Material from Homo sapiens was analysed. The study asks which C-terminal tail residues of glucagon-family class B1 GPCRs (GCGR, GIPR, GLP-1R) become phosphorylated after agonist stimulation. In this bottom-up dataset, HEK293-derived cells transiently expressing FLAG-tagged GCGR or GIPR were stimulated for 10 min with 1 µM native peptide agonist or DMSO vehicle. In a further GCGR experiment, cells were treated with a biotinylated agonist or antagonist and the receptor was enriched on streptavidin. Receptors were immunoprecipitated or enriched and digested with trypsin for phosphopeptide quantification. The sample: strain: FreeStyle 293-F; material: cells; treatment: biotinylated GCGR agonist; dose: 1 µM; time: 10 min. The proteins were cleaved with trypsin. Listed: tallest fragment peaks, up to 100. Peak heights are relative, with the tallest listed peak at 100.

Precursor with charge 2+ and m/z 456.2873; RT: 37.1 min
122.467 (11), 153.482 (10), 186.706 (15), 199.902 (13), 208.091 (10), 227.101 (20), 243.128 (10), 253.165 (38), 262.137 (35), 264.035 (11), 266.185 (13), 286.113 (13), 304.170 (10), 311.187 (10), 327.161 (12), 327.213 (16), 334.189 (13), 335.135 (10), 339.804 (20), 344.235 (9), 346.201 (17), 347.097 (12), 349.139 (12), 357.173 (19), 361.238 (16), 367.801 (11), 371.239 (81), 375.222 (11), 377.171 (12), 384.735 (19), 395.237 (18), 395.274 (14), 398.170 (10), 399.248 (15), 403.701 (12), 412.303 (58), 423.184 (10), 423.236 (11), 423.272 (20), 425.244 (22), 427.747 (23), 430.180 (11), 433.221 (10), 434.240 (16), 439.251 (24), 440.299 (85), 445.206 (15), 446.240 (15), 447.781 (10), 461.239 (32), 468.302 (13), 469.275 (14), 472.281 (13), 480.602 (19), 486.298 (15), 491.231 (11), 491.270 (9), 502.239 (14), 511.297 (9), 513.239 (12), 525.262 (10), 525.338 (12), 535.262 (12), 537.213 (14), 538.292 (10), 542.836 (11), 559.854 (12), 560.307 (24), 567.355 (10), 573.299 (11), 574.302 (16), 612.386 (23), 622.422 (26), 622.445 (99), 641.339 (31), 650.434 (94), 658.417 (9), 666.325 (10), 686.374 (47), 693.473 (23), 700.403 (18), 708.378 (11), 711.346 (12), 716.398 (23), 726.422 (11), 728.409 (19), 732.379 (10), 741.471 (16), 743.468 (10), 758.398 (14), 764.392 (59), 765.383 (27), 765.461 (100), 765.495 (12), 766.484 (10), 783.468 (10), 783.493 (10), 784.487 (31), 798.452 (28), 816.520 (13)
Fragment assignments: y2+ +DK (262.137), y3+ +L (375.222), y4+ +P (472.281), y6+ +RL (741.471), y6++ (371.239), b2+ +[Carbamidomethyl]-LR (327.213), b3+ +L (440.299), b5+ +PL (650.434), b6+ +D (765.461), y5-H2O+ (567.355), b3-NH3+ (423.272), a3+ (412.303), precursor-NH3++ (447.781), int LPLD (439.251)
Putative peptide: [Carbamidomethyl]-LRLPLDK (prob. 0.85)
PTMs: carbamidomethylation on the N-terminus
Elemental formula: C41H74N12O11
Monoisotopic mass: 910.5600 Da
Mass error: +0.0 ppm
Bonds covered: 6 of 6
Protein match: Plectin (PLEC, Q15149)
Location: 1144-1150
Observed mass: 910.560 Da